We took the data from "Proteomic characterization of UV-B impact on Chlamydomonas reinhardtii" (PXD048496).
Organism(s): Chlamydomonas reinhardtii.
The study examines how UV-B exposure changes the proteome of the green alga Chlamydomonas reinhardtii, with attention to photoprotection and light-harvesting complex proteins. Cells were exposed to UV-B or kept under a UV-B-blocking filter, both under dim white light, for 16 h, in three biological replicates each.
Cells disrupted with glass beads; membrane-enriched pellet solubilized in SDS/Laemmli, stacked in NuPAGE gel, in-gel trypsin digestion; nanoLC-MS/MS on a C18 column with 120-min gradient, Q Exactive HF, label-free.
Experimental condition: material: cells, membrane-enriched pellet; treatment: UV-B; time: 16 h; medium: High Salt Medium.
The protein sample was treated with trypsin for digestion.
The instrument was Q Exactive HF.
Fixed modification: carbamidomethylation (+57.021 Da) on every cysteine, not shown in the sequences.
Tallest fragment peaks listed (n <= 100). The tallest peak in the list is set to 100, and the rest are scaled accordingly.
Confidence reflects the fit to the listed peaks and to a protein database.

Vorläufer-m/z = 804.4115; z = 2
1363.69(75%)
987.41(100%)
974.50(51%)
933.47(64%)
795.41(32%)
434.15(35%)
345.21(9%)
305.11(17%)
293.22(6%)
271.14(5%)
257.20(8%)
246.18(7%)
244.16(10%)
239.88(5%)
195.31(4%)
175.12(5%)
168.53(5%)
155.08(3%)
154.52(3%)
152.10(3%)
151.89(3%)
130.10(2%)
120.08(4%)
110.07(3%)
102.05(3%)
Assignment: [+27.9949]-FEELKELGTESAVK
Assignment confidence: toss-up, 40%
Neutral mass: 1606.808 Da
Peak assignments:
- immonium E, 102.05
- immonium F, 120.08
- y2, 246.18
- b2, 305.11
- b3, 434.15
- precursor-H2O^2, 795.41
- y9, 933.47
- b8, 974.50